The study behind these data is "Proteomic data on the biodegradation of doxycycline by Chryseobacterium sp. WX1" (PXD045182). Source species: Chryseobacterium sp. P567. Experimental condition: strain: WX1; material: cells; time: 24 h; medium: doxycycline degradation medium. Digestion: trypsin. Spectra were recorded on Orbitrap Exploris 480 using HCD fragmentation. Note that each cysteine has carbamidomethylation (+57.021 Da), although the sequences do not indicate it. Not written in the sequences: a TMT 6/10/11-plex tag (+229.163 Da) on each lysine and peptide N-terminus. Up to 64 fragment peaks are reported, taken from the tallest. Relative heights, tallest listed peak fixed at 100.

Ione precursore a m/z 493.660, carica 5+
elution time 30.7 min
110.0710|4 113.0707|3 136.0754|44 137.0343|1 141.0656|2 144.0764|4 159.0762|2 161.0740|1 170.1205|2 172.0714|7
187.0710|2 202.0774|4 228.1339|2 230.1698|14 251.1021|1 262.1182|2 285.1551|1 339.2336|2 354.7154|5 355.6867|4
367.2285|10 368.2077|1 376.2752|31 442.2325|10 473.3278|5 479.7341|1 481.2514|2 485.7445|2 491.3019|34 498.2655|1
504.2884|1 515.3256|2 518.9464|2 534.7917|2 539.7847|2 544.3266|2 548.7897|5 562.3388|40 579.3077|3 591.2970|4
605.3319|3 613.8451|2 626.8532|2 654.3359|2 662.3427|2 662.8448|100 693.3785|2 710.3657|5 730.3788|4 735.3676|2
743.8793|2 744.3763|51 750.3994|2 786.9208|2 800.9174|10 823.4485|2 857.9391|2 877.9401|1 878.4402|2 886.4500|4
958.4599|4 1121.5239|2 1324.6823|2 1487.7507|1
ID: HPDRPYTLDYINGMADK
Certainty: 0.99
Monoisotopic mass: 2463.2622 Da
Bonds covered: 14 of 16
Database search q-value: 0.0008
Protein match: Acetyl-coenzyme A carboxylase carboxyl transferase subunit alpha (accA, A0A411DHZ3)
Observed mass: 2463.264 Da
Stretches of unproven order: P2-D3, P5-Y6
Peaks accounted for: b9²⁺ (662.8448) | b10²⁺ (744.3763) | immonium Y (136.0754) | y3 (562.3388) | y2 (491.3019) | y1 (376.2752) | whole tag (230.1698) | b9³⁺ (442.2325) | b1 (367.2285) | b11²⁺ (800.9174) | int. NG (172.0714) | b7²⁺ (548.7897) | int. NG-CO (144.0764) | b13³⁺ (591.2970) | immonium H (110.0710) | b13²⁺ (886.4500) | b3 (579.3077) | b8²⁺ (605.3319) | int. IN (228.1339) | b12²⁺ (857.9391) | y4 (693.3785) | b7-H2O²⁺ (539.7847) | y3-H2O (544.3266) | int. AD (187.0710) | y5 (750.3994) | a1 (339.2336) | b13-NH3²⁺ isotope (878.4402) | b9 (1324.6823) | int. AD-CO (159.0762) | b9-NH3²⁺ (654.3359) | int. ING (285.1551) | b10 (1487.7507) | b4²⁺ (368.2077) | b6²⁺ (498.2655) | b13-NH3²⁺ (877.9401)